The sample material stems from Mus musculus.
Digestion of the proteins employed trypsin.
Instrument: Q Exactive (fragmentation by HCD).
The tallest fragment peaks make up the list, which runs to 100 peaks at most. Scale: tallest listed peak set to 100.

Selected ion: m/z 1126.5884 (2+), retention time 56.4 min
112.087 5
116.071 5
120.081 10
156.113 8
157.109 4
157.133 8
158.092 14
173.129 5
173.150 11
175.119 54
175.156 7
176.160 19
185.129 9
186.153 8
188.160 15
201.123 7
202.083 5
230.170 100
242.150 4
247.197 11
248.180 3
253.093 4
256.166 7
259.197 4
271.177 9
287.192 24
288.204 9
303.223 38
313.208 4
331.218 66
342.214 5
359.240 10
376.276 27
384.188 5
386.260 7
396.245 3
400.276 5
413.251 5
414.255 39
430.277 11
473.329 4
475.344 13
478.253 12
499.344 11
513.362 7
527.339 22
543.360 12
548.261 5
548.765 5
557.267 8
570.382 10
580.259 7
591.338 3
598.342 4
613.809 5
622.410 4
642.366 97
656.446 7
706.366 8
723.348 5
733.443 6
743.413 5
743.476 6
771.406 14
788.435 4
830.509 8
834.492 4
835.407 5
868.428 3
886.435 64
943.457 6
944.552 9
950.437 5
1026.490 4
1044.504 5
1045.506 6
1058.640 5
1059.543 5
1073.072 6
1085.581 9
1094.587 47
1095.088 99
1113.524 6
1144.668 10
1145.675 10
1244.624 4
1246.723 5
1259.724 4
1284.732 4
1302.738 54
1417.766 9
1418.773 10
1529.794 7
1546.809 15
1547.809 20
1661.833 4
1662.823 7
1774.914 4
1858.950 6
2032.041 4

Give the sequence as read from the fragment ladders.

From precursor m/z 1126.5884 and charge 2+, the neutral mass comes to 2251.162 Da.

Reading the y ions from the C-terminus, with water plus a proton (19.018) as the start:
y1 175.119: +156.101 = R
y2 288.204: +113.085 = L/I
y3 359.240: +71.036 = A
y4 430.277: +71.037 = A
y5 543.360: +113.083 = L/I
y6 656.446: +113.086 = L/I
y7 743.476: +87.030 = S
y8 830.509: +87.033 = S
y9 944.552: +114.043 = N
y11 1144.668: +200.116 = perhaps L/I + S, or T + V (order unknown)
y13 1302.738: +158.070 = perhaps A + S, or G + T (order unknown)
y14 1417.766: +115.028 = D
y15 1546.809: +129.043 = E
y16 1661.833: +115.024 = D
y17 1774.914: +113.081 = L/I
Last y ion to MH+: 477.26 = perhaps M(+15.99) + T, after taking off the terminal +229.16 (order unknown)

The b ions, taken from the N-terminus, build up from a proton (1.007):
b1 331.218: +330.211 = T with the terminal +229.16
b2 478.253: +147.035 = M(+15.99)
b3 591.338: +113.085 = L/I
b4 706.366: +115.028 = D
b5 835.407: +129.041 = E
b6 950.437: +115.030 = D

Together the steps give (tmt)-TM(ox)LDED<gap 158.070><gap 200.116>NSSLLAALR, with each open stretch written as its mass. Leu and Ile weigh the same, so both are written L.

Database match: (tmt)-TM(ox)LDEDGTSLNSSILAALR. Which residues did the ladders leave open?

158.070 = GT (calculated 158.069)
200.116 = SL (calculated 200.116)
Whole peptide: calculated 2251.157 Da, measured 2251.162.

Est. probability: 99%
Interpreted peaks: y1 (175.12); y2 (288.20); y3 (359.24); y4 (430.28); y5 (543.36); y6 (656.45); y7 (743.48); y8 (830.51); y9 (944.55); y11 (1144.67); y13 (1302.74); y14 (1417.77); y15 (1546.81); y16 (1661.83); y17 (1774.91); b1 (331.22); b2 (478.25); b3 (591.34); b4 (706.37); b5 (835.41); b6 (950.44); y1-H2O (157.11); y1-NH3 (158.09); y2-NH3 (271.18); y3-NH3 (342.21); y4-NH3 (413.25); y13-H2O (1284.73); y15-NH3 (1529.79); b2-CH4SO (414.26); b3-CH4SO (527.34); b4-CH4SO (642.37); b5-CH4SO (771.41); b6-CH4SO (886.44); b7-CH4SO (943.46); b8-CH4SO (1044.50); b10-CH4SO (1244.62); a1 (303.22); prec-CH4SO(2+) (1094.59); internal LAA (256.17); imm(R-NH3) (112.09); cleaved tag (230.17); b8-CH4SO iso1 (1045.51); prec-CH4SO(2+) iso1 (1095.09); y11 iso1 (1145.68); y14 iso1 (1418.77); y15 iso1 (1547.81); y16 iso1 (1662.82)